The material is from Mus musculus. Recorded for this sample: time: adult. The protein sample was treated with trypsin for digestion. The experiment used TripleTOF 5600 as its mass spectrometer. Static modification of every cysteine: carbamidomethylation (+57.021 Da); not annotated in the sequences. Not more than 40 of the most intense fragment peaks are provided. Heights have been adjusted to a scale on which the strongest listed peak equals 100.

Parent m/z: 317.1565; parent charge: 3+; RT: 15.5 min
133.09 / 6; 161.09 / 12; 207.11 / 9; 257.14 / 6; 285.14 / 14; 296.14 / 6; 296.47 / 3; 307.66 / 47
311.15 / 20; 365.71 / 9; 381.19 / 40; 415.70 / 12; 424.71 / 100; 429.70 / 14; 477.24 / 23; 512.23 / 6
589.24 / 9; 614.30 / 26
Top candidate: TSFHGCIK
Confidence: 99%
PTMs: only the fixed ones | Mass error: -1.1 ppm | Share of listed intensity explained: 79% | Bonds covered: 4 of 7 | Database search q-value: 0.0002 | From protein: Laminin subunit alpha-1 (Lama1, P19137) | Species: Mus musculus | Residues the ladder does not order: G5-K8
Explained peaks:
133.09 / 6 [?]; 161.09 / 12 [a2]; 207.11 / 9 [?]; 257.14 / 6 [?]; 285.14 / 14 [?]; 296.14 / 6 [?]; 296.47 / 3 [?]; 307.66 / 47 [y5^2+]
311.15 / 20 [parent-H2O^3+]; 365.71 / 9 [?]; 381.19 / 40 [y6^2+]; 415.70 / 12 [y7-H2O^2+]; 424.71 / 100 [y7^2+]; 429.70 / 14 [?]; 477.24 / 23 [y4]; 512.23 / 6 [b5-H2O]
589.24 / 9 [?]; 614.30 / 26 [y5]